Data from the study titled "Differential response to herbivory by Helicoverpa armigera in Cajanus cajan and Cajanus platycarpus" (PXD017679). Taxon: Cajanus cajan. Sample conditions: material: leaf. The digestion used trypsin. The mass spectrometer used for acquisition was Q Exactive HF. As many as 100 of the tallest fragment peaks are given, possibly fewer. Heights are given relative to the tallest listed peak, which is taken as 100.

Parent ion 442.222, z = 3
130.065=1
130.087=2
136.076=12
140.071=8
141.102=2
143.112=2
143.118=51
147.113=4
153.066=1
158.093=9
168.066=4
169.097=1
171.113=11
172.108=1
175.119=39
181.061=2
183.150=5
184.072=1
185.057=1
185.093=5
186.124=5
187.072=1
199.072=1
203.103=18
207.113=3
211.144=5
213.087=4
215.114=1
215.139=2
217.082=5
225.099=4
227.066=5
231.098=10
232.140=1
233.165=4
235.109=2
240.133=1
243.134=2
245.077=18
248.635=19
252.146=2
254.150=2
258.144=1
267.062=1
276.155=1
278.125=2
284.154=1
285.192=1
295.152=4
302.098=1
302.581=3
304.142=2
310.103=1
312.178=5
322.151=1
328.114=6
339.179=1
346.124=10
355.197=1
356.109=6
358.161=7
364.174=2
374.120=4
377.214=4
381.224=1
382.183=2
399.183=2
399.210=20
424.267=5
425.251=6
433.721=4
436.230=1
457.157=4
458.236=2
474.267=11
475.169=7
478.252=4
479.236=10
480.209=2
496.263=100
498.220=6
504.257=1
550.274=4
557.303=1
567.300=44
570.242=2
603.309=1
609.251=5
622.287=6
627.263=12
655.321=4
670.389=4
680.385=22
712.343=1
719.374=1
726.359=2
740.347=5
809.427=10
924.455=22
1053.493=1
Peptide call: GLTEDELAPSHR [0.99]
PTMs: none
Cleavages seen: 10 of 11
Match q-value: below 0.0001
Measured neutral mass: 1323.644 Da
Order taken from the database: G1-L2
Peak labels: y4 at 496.263, a2 at 143.118, y5 at 567.300, y1 at 175.119, y6 at 680.385, y8 at 924.455, y3 at 399.210, y4++ at 248.635, int. TE-CO at 203.103, int. ED at 245.077, b6-H2O at 627.263, b2 at 171.113, int. TE at 231.098, y4-NH3 at 479.236, y7 at 809.427, int. TED at 346.124, y1-NH3 at 158.093, int. TEDE at 475.169, int. DEL at 358.161, int. EDE-H2O at 356.109, int. TED-H2O at 328.114, b5-H2O at 498.220, y2 at 312.178, int. ED-CO at 217.082, b7-H2O at 740.347, int. ED-H2O at 227.066, int. PS at 185.093, int. EDE at 374.120, y4-H2O at 478.252, int. TE-H2O at 213.087, y5-NH3 at 550.274, int. SH at 225.099, y2-NH3 at 295.152, int. AP-CO at 141.102, b3-H2O at 254.150, int. EL at 243.134, int. LT at 215.139, int. PSH-H2O at 304.142, y3-NH3 at 382.183, y9 at 1053.493, int. PSH at 322.151, y5++ at 284.154, int. AP at 169.097